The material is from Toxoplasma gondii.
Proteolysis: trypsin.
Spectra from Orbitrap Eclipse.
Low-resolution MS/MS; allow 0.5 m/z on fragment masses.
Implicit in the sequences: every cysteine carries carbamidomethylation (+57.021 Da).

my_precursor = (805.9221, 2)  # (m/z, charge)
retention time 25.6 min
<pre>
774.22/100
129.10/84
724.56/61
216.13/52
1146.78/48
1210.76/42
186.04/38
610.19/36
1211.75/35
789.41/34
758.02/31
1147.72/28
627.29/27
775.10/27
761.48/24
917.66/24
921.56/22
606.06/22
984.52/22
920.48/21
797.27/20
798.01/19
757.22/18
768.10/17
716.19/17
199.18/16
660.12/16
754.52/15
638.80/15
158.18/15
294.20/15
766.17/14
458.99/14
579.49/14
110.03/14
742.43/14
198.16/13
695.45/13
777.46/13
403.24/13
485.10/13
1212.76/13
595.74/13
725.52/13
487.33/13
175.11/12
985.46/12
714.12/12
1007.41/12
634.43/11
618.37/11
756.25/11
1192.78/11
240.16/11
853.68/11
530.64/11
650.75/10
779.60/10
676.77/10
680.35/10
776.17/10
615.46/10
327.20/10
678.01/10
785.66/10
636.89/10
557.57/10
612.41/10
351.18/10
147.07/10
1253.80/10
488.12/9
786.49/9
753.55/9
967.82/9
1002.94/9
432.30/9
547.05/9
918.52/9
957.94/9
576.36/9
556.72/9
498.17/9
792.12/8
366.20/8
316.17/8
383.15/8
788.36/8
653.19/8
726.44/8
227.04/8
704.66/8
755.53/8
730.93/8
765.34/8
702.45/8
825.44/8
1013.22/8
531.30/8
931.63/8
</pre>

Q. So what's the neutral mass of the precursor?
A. In daltons, 1609.830, from (m/z − 1.00728) × 2.

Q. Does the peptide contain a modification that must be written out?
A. Modified: yes (oxidation on M7).

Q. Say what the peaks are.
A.
* 147.07 = y1
* 294.20 = y2
* 724.56 = y6
* 1210.76 = y10
* 186.04 = b2
* 498.17 = b5
* 774.22 = b7
* 129.10 = y1-H2O
* 383.15 = b4-H2O
* 756.25 = b7-H2O
* 757.22 = b7-NH3
* 158.18 = a2
* 610.19 = b6-NH3 or b11(2+)
* 627.29 = b6 or y5
* 984.52 = y8 or b9
* 110.03 = immonium H
* 725.52 = y6+i
* 775.10 = b7+i
* 1211.75 = y10+i

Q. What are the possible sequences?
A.
1. NASKPEM[+15.9949]LPPHVFK (near certain)

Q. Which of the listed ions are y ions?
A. y1, y2, y6 and y10.

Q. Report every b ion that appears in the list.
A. b2, b5 and b7.

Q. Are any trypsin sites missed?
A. Count: 0.

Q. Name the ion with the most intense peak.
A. Assignment for m/z 774.22: b7, i.e. the first 7 residues (NASKPEM), charge 1+.